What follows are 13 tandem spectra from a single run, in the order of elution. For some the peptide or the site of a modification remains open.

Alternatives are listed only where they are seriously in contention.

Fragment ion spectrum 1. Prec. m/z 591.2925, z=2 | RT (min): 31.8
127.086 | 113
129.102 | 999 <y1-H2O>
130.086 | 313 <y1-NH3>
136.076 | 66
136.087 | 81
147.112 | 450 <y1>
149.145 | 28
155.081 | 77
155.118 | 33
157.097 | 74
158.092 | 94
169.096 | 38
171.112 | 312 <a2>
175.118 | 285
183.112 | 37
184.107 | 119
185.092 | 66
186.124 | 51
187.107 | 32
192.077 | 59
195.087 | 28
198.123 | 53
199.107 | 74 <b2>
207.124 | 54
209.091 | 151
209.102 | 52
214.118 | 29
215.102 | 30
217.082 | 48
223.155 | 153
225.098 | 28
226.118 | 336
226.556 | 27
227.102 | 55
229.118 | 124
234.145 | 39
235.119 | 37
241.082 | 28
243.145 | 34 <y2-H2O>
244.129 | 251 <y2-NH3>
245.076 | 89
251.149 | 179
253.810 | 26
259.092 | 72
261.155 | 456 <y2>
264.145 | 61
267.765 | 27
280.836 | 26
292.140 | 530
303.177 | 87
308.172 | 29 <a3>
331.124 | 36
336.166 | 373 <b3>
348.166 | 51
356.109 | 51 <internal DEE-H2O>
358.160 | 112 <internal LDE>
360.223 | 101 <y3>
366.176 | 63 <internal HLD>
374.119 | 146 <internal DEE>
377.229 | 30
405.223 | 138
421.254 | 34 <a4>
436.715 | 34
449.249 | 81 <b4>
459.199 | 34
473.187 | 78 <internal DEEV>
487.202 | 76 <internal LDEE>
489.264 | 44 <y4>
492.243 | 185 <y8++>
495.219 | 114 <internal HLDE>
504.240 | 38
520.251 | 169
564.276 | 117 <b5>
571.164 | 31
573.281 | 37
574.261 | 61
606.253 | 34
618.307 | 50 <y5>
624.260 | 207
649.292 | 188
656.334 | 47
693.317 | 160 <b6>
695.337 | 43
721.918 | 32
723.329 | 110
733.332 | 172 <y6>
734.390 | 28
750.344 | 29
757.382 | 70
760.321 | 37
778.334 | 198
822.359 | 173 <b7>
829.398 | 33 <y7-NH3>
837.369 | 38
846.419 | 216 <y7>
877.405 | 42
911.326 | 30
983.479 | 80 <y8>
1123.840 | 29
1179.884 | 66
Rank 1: (+26)-TAHLDEEVNK, 90%

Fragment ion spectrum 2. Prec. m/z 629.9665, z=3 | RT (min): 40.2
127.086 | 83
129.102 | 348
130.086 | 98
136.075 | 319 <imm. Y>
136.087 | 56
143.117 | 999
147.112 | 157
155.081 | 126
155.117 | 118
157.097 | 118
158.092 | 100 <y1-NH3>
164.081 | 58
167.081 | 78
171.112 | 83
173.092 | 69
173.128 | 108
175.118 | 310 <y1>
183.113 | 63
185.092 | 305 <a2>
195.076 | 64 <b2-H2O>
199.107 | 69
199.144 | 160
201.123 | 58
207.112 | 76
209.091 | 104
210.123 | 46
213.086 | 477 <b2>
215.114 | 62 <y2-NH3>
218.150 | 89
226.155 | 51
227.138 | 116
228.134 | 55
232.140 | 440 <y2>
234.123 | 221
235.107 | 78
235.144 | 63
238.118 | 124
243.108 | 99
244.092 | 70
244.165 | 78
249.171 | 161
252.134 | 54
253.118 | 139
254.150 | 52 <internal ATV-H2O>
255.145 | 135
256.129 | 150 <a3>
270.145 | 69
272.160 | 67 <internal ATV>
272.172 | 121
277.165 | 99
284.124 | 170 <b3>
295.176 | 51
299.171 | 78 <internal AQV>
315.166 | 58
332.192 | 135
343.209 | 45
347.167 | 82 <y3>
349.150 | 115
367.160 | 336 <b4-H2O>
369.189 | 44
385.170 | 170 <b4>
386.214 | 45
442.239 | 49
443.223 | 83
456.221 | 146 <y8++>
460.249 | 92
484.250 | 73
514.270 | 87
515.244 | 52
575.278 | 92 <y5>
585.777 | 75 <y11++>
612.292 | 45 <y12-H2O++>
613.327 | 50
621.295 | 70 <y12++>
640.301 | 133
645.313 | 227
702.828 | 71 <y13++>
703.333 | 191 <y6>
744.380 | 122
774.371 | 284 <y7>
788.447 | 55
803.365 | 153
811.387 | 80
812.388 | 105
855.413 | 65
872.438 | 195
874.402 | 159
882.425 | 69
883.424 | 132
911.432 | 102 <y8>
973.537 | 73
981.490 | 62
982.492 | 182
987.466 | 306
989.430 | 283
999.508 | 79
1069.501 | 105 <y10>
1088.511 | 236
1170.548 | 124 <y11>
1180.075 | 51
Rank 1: (+26)-EGATVYATGTHAQVEDGR, 90%

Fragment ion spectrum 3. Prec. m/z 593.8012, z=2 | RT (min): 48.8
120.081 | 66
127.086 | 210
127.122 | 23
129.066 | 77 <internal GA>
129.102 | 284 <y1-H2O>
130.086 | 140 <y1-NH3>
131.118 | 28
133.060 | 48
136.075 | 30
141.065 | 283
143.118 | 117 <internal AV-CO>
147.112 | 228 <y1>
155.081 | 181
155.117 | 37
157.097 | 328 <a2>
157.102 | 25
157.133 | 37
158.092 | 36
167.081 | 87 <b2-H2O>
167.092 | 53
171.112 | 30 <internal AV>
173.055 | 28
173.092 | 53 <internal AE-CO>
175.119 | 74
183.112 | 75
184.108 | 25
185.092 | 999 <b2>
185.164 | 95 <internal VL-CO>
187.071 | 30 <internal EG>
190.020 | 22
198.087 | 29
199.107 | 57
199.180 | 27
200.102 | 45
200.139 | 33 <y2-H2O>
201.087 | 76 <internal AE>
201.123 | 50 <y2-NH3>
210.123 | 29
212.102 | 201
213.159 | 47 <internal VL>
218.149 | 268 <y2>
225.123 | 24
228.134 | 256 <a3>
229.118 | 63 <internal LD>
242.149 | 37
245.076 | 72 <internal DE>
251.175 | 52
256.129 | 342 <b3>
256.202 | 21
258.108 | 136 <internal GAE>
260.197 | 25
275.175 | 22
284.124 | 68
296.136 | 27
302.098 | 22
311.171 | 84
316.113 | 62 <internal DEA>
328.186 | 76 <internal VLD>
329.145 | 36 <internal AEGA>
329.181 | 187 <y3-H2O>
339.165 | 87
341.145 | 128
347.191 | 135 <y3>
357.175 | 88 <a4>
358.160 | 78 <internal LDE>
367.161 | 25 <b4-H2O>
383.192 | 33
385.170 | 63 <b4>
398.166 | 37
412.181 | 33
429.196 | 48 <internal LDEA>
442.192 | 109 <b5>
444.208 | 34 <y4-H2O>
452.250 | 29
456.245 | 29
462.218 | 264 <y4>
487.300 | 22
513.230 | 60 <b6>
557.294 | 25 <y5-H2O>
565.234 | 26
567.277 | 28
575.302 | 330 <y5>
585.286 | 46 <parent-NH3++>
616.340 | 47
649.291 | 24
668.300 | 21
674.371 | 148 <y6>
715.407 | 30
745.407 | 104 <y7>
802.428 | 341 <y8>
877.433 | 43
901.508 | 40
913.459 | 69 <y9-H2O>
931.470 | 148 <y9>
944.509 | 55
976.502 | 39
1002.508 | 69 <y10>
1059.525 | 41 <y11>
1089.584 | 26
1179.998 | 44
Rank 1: (+26)-TGAEGAVLDEAK, 90%

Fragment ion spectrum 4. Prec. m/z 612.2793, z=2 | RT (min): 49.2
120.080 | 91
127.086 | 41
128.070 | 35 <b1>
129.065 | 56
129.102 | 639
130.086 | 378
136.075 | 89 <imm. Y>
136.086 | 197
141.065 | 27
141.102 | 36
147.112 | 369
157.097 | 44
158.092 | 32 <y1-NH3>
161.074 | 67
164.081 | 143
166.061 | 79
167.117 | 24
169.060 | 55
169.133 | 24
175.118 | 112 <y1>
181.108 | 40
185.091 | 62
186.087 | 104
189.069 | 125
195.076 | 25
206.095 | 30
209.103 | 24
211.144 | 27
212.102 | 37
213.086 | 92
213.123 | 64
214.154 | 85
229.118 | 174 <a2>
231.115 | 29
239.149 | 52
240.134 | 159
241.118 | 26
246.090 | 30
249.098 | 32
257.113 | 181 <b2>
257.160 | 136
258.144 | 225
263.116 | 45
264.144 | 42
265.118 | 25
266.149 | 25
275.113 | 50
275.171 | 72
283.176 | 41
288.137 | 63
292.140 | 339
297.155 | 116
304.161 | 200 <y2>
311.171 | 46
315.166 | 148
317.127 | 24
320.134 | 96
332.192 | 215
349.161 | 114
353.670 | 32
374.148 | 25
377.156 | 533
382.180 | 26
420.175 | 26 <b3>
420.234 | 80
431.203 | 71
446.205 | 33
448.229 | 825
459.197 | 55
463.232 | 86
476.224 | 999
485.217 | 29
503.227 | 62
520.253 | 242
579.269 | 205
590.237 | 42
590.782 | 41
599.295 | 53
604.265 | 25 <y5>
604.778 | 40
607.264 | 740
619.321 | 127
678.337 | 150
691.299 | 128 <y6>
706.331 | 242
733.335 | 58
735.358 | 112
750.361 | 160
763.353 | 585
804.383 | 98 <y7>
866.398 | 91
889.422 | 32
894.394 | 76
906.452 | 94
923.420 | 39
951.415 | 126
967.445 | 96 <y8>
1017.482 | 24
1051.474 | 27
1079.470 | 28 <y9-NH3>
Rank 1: (+26)-TEYLSNADER, 35%

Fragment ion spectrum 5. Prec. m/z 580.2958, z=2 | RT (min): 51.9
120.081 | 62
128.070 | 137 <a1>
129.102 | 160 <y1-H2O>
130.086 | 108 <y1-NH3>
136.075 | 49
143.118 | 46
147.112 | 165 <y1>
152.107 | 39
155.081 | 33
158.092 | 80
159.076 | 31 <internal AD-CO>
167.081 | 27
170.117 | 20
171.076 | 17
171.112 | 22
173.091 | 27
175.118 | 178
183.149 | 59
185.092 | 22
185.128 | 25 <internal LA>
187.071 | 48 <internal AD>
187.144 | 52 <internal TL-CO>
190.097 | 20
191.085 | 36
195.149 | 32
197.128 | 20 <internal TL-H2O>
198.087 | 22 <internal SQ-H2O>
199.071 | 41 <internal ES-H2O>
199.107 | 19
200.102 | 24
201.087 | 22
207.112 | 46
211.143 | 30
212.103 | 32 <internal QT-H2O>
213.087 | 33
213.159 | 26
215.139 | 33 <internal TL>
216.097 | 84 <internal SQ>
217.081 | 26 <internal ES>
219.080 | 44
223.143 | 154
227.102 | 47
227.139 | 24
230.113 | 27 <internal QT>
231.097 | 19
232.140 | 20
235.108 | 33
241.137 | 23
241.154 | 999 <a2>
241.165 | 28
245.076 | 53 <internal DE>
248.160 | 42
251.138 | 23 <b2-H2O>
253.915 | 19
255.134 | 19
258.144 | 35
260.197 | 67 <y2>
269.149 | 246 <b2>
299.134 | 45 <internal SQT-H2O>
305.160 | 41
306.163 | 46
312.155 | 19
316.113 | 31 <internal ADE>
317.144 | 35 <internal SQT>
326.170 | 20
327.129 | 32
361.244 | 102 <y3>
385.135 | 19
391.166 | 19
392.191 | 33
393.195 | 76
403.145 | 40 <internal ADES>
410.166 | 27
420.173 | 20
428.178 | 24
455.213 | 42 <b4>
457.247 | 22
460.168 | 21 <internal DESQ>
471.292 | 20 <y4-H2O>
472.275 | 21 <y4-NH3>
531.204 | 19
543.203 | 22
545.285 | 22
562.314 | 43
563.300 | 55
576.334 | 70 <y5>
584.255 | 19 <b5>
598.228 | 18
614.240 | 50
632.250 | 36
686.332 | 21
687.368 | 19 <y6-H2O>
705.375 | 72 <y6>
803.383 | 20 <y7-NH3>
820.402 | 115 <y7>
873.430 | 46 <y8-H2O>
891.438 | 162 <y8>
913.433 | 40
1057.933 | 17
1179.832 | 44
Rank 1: (+26)-ELADESQTLK, 90%

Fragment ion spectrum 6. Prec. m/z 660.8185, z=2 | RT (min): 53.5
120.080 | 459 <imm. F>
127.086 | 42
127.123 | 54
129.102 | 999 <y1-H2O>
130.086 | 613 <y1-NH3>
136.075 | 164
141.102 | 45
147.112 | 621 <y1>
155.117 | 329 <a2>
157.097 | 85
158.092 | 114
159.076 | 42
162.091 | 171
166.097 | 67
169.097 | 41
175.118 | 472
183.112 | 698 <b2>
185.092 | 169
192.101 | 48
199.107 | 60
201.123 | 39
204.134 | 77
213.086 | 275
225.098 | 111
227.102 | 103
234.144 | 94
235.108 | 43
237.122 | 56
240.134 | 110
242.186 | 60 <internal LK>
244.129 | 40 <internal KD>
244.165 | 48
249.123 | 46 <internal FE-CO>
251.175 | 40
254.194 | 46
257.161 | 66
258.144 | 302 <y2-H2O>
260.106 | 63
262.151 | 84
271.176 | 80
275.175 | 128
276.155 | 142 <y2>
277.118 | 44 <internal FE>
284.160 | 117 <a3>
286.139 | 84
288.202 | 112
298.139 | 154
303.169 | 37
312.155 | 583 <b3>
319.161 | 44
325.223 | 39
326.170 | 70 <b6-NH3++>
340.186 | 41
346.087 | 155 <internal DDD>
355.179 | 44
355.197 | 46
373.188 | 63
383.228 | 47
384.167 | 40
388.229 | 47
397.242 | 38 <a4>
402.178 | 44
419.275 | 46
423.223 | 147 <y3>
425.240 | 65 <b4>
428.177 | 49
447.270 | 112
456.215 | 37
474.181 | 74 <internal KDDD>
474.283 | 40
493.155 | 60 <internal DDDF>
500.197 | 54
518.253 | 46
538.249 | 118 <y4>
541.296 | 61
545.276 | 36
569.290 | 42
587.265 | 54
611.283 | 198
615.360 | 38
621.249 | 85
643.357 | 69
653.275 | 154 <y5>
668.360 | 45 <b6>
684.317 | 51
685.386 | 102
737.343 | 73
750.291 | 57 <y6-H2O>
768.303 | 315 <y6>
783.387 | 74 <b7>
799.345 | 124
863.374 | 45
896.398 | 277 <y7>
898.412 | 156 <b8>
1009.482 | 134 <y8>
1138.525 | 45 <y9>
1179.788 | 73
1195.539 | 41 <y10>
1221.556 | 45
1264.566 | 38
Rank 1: (+26)-VGELKDDDFEK, 65%

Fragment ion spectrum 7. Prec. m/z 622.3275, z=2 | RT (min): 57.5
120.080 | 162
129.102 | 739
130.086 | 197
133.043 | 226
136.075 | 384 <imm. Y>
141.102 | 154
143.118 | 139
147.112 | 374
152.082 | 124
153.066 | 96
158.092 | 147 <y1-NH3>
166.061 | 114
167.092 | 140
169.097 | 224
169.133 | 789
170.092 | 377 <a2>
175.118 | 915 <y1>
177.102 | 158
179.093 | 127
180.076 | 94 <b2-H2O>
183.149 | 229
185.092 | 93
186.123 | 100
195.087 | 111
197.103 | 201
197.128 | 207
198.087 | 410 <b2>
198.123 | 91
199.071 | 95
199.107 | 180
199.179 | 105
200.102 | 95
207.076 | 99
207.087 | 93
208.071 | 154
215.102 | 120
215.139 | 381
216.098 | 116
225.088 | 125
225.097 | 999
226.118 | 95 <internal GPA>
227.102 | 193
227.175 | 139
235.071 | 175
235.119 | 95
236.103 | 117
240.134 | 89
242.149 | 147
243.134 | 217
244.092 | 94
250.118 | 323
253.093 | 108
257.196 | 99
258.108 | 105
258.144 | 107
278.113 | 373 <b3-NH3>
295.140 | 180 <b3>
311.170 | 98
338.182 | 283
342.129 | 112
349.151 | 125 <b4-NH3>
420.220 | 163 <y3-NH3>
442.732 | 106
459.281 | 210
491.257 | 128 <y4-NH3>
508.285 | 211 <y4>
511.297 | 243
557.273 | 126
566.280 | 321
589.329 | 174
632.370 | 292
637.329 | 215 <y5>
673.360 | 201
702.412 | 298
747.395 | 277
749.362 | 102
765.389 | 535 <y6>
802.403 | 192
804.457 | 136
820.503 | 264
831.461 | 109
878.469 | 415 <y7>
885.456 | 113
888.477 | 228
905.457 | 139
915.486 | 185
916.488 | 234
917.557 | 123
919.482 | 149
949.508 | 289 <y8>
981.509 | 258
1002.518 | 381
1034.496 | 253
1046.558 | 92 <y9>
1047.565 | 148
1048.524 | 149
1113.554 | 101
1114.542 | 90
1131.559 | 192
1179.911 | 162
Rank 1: (+26)-NGPALQEAYVR, 50%

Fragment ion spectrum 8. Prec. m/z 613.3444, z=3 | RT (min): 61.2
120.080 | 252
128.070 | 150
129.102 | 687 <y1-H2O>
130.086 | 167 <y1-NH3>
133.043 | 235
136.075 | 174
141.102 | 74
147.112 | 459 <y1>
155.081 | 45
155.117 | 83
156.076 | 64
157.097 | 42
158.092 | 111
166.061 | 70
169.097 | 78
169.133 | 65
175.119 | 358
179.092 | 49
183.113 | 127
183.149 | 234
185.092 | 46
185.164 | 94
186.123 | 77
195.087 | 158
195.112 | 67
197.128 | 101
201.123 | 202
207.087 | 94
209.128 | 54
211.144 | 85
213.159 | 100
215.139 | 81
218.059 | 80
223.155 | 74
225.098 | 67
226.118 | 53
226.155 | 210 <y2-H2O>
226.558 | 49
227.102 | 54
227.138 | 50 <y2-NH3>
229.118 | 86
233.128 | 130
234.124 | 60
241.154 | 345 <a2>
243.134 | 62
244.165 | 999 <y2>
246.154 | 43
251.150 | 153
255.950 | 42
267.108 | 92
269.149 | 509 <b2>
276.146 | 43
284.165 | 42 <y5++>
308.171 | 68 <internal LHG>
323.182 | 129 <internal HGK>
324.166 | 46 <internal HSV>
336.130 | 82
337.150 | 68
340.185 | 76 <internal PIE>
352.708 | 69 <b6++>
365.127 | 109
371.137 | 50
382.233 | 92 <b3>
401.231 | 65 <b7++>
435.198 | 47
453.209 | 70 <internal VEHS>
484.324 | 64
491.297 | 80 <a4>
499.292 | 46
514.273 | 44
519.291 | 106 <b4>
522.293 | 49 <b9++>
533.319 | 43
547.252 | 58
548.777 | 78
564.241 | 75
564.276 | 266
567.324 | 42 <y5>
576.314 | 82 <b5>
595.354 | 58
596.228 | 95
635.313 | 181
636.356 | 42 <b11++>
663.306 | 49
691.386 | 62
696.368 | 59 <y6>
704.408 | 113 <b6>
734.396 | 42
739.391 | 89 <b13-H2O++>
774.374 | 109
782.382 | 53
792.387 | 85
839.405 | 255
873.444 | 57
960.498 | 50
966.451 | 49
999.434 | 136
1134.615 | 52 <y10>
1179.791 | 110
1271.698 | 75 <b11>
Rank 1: (+26)-IELHGKPIEVEHSVPK, 85%

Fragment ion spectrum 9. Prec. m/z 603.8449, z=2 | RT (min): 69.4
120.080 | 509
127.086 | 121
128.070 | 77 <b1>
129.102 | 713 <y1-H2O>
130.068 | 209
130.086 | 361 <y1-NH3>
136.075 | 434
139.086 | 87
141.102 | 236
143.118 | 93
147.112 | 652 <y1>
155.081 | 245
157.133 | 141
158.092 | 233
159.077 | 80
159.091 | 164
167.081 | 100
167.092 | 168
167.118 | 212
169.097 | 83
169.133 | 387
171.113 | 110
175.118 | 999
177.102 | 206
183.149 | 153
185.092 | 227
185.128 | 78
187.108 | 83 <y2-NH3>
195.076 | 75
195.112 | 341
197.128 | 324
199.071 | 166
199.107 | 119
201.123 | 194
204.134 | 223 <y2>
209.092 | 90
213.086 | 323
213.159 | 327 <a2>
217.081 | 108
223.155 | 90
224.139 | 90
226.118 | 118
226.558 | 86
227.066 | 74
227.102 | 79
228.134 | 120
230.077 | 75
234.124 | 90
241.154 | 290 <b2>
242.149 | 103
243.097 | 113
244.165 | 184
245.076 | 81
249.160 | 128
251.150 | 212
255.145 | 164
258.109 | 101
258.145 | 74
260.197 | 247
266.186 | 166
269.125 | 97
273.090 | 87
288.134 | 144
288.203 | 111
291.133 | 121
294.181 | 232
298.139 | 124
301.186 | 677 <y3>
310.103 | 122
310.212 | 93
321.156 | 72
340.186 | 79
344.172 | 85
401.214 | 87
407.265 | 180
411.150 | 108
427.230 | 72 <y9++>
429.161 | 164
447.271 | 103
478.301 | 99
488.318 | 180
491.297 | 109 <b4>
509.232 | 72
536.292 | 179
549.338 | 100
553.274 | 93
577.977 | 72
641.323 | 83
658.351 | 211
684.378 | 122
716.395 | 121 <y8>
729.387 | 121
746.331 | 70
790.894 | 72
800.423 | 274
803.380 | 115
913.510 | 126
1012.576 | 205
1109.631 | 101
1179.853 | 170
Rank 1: (+26)-TLLHLGSSAPGK, 90%

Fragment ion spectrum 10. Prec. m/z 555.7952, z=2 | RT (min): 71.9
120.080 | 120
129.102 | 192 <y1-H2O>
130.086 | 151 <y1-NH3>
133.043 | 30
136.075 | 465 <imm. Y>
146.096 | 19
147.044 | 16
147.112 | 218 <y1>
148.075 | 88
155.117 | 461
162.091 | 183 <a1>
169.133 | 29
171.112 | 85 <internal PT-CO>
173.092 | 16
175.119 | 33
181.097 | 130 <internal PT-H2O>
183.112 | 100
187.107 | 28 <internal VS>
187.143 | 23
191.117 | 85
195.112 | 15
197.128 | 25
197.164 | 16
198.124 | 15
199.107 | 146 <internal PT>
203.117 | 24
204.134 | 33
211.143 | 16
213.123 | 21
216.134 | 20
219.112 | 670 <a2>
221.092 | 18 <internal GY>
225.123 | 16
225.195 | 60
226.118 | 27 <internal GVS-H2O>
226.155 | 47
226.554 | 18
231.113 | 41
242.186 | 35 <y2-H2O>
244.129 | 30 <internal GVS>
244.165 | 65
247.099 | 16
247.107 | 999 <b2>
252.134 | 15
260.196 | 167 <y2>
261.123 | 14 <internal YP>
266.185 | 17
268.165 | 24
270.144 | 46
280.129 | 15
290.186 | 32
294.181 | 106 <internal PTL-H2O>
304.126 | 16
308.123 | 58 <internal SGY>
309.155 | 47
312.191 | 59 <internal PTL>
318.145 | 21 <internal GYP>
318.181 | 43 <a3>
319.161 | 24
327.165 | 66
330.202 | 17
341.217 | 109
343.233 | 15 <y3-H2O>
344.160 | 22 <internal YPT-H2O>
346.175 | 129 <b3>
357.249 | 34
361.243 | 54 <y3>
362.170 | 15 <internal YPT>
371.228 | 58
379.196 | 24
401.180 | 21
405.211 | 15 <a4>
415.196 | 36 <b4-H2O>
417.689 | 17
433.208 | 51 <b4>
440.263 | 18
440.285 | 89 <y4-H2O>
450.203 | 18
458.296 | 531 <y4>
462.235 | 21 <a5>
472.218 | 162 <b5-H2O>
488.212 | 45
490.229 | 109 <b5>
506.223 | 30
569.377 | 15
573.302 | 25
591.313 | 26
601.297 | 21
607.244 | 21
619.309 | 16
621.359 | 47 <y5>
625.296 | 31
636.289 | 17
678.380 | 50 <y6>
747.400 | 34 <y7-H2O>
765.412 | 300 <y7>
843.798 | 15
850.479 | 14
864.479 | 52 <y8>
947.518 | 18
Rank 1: (+26)-YGVSGYPTLK, 85%

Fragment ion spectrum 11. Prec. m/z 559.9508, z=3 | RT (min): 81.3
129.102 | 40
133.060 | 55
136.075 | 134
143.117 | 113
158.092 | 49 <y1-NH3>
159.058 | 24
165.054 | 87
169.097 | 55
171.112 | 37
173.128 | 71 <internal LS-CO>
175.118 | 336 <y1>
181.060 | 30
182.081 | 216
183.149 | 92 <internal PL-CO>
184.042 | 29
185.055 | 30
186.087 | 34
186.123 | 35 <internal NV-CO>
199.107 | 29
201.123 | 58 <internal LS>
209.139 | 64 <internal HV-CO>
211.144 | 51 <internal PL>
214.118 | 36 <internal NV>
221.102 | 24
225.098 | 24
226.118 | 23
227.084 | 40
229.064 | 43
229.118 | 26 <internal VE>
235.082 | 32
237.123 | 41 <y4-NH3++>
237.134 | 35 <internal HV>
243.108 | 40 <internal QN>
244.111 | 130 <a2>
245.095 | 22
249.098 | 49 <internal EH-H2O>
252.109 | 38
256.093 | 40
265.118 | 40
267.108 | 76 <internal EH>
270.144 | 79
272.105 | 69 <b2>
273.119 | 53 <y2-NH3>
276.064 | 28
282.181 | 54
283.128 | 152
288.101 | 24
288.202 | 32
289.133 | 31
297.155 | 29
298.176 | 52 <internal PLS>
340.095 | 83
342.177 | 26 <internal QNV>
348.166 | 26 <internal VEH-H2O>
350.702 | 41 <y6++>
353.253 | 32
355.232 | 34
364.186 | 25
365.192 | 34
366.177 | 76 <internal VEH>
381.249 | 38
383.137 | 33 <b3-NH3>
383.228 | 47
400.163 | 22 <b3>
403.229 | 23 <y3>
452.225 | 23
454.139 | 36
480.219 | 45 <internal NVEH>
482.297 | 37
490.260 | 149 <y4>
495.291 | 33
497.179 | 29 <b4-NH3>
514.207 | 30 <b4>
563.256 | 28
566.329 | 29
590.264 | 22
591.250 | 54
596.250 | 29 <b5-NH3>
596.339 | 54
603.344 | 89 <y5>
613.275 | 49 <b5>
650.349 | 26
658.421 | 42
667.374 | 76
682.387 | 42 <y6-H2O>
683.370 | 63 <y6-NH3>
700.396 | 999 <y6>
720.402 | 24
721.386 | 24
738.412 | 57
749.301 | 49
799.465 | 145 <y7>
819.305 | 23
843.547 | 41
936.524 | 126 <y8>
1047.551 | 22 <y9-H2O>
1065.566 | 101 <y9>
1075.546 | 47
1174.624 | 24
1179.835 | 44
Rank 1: (+26)-NMQNVEHVPLSLDR, 85%

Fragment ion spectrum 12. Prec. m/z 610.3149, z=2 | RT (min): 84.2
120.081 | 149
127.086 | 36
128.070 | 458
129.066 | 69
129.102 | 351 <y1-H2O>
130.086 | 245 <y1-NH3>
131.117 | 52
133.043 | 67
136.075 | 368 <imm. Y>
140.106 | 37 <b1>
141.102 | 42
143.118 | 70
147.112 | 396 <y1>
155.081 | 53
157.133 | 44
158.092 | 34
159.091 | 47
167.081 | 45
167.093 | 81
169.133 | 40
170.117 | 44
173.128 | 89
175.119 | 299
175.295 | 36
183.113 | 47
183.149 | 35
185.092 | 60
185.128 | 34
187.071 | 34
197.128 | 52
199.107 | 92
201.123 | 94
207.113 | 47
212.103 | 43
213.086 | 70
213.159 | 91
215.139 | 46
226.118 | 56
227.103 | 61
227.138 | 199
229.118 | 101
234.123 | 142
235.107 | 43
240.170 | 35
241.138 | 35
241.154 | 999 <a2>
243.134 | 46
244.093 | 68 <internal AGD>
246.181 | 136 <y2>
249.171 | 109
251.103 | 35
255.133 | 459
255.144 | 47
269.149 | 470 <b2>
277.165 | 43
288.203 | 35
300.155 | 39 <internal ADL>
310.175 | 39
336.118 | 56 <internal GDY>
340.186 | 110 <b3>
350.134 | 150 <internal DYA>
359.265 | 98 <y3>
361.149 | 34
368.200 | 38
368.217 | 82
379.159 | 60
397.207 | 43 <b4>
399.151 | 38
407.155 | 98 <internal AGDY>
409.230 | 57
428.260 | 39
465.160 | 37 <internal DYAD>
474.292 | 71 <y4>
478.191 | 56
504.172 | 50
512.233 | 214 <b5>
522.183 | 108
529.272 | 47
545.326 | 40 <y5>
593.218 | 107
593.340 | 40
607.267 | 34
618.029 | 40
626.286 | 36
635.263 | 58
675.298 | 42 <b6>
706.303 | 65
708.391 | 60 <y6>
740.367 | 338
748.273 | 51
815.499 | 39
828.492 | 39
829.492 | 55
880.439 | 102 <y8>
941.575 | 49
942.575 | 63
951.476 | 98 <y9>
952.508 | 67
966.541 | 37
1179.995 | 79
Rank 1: (+26)-LEAGDYADLVK, 90%

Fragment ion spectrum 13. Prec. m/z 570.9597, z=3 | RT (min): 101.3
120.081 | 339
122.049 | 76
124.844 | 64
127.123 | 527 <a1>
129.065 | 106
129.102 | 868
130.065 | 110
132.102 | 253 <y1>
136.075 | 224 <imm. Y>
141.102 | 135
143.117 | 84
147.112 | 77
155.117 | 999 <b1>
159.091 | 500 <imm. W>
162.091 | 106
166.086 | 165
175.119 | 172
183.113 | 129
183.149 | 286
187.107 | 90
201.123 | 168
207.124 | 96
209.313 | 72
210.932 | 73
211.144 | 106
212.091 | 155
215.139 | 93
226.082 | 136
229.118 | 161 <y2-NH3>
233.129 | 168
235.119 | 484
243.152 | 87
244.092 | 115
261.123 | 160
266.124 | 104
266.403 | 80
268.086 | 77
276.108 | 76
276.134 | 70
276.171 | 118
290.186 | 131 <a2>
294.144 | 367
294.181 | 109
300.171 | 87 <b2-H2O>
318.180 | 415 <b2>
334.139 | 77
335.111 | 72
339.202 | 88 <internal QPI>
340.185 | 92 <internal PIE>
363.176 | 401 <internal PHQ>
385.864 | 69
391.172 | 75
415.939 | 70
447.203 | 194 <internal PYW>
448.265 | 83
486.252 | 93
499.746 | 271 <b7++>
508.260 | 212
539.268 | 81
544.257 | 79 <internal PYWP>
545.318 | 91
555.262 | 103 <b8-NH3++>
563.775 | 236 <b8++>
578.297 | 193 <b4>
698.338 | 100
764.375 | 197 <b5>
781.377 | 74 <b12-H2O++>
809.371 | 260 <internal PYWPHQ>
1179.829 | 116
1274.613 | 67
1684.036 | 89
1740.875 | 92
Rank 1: (+26)-KYPYWPHQPIENL, 85%

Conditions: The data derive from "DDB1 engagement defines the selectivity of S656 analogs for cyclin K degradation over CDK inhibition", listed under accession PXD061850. The sample under study is from Homo sapiens. Sample conditions: strain: OCI-AML5; material: cells. Proteolysis: trypsin. Run on Q Exactive HF, fragmented with HCD.